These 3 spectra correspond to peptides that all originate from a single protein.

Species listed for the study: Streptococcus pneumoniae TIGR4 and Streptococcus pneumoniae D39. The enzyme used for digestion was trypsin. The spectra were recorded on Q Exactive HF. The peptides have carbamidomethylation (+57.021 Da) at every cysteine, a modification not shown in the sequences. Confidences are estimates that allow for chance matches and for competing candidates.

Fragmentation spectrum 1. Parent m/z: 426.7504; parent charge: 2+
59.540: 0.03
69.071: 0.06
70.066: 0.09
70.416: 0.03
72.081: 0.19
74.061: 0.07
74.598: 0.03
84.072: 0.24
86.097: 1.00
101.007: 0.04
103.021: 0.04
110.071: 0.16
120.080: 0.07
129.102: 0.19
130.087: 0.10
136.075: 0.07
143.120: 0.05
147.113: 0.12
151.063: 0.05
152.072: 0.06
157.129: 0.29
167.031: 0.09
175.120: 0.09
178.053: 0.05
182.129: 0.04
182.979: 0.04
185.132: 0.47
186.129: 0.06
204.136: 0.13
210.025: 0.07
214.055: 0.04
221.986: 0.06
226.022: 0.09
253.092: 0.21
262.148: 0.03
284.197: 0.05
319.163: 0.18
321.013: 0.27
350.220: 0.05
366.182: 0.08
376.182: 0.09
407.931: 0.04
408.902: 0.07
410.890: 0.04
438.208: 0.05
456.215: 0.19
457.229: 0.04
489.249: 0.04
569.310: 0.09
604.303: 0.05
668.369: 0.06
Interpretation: IAVIHDGK - high, 99%
Labelled peaks:
59.540: 0.03 ?
69.071: 0.06 ?
70.066: 0.09 ?
70.416: 0.03 ?
72.081: 0.19 immonium V
74.061: 0.07 ?
74.598: 0.03 ?
84.072: 0.24 ?
86.097: 1.00 immonium L/I
101.007: 0.04 ?
103.021: 0.04 ?
110.071: 0.16 immonium H
120.080: 0.07 ?
129.102: 0.19 y1-H2O+
130.087: 0.10 y1-NH3+
136.075: 0.07 ?
143.120: 0.05 ?
147.113: 0.12 y1+
151.063: 0.05 ?
152.072: 0.06 ?
157.129: 0.29 ?
167.031: 0.09 ?
175.120: 0.09 ?
178.053: 0.05 ?
182.129: 0.04 ?
182.979: 0.04 ?
185.132: 0.47 ?
186.129: 0.06 ?
204.136: 0.13 y2+
210.025: 0.07 ?
214.055: 0.04 ?
221.986: 0.06 ?
226.022: 0.09 ?
253.092: 0.21 ?
262.148: 0.03 ?
284.197: 0.05 b3+
319.163: 0.18 y3+
321.013: 0.27 ?
350.220: 0.05 internal VIH
366.182: 0.08 internal IHD
376.182: 0.09 ?
407.931: 0.04 ?
408.902: 0.07 ?
410.890: 0.04 ?
438.208: 0.05 y4-H2O+
456.215: 0.19 y4+
457.229: 0.04 ?
489.249: 0.04 ?
569.310: 0.09 y5+
604.303: 0.05 ?
668.369: 0.06 y6+

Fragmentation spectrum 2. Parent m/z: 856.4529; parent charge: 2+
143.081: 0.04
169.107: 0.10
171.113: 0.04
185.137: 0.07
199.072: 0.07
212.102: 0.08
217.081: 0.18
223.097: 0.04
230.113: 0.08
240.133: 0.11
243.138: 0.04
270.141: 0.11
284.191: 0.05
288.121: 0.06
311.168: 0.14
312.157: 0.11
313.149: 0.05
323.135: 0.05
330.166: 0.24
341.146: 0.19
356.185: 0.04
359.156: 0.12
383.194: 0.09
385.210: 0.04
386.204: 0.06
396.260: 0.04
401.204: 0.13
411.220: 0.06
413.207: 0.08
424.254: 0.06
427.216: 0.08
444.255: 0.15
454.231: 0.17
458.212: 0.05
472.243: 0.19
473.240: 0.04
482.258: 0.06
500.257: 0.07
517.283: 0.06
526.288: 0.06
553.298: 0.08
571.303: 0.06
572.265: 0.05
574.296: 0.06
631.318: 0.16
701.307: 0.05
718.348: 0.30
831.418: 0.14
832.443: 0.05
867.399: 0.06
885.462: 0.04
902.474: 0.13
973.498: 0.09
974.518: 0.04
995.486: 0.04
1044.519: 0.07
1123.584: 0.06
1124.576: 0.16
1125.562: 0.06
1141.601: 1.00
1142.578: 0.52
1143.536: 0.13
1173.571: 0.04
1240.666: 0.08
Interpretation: AASELVPAAALSGGNQQK - high, 99%
Labelled peaks:
143.081: 0.04 b2+
169.107: 0.10 ?
171.113: 0.04 ?
185.137: 0.07 ?
199.072: 0.07 internal SE-H2O
212.102: 0.08 b3-H2O+
217.081: 0.18 internal SE
223.097: 0.04 ?
230.113: 0.08 b3+
240.133: 0.11 internal PAA
243.138: 0.04 ?
270.141: 0.11 ?
284.191: 0.05 ?
288.121: 0.06 internal ASE
311.168: 0.14 ?
312.157: 0.11 internal SEL-H2O
313.149: 0.05 ?
323.135: 0.05 ?
330.166: 0.24 internal SEL
341.146: 0.19 b4-H2O+
356.185: 0.04 ?
359.156: 0.12 b4+
383.194: 0.09 ?
385.210: 0.04 ?
386.204: 0.06 y3-NH3+
396.260: 0.04 ?
401.204: 0.13 internal ASEL
411.220: 0.06 ?
413.207: 0.08 ?
424.254: 0.06 internal PAAAL
427.216: 0.08 ?
444.255: 0.15 ?
454.231: 0.17 b5-H2O+
458.212: 0.05 ?
472.243: 0.19 b5+
473.240: 0.04 ?
482.258: 0.06 ?
500.257: 0.07 ?
517.283: 0.06 y4+
526.288: 0.06 ?
553.298: 0.08 b6-H2O+
571.303: 0.06 b6+
572.265: 0.05 ?
574.296: 0.06 y5+
631.318: 0.16 y6+
701.307: 0.05 ?
718.348: 0.30 y7+
831.418: 0.14 y8+
832.443: 0.05 ?
867.399: 0.06 ?
885.462: 0.04 ?
902.474: 0.13 y9+
973.498: 0.09 y10+
974.518: 0.04 ?
995.486: 0.04 ?
1044.519: 0.07 ?
1123.584: 0.06 y12-H2O+
1124.576: 0.16 y12-NH3+
1125.562: 0.06 ?
1141.601: 1.00 y12+
1142.578: 0.52 ?
1143.536: 0.13 ?
1173.571: 0.04 ?
1240.666: 0.08 y13+

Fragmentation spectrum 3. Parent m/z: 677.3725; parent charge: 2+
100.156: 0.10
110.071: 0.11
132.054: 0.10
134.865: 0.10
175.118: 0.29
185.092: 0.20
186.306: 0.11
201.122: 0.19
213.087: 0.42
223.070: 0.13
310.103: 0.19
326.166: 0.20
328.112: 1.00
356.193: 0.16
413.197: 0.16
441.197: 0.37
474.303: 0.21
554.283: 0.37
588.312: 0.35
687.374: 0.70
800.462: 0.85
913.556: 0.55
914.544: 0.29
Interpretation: DPDLLIVSQPTR - high, 99%
Labelled peaks:
100.156: 0.10 ?
110.071: 0.11 ?
132.054: 0.10 ?
134.865: 0.10 ?
175.118: 0.29 y1+
185.092: 0.20 a2+
186.306: 0.11 ?
201.122: 0.19 ?
213.087: 0.42 b2+
223.070: 0.13 ?
310.103: 0.19 b3-H2O+
326.166: 0.20 ?
328.112: 1.00 b3+
356.193: 0.16 y3-NH3+
413.197: 0.16 ?
441.197: 0.37 b4+
474.303: 0.21 ?
554.283: 0.37 b5+
588.312: 0.35 y5+
687.374: 0.70 y6+
800.462: 0.85 y7+
913.556: 0.55 y8+
914.544: 0.29 ?

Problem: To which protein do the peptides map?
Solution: Sugar ABC transporter, ATP-binding protein (SPD_0740, A0A0H2ZMV7, Streptococcus pneumoniae).

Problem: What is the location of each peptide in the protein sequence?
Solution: AASELVPAAALSGGNQQK (394-411), DPDLLIVSQPTR (421-432), IAVIHDGK (473-480).

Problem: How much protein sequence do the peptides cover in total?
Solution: The covered part amounts to 38 of 511 residues (7%).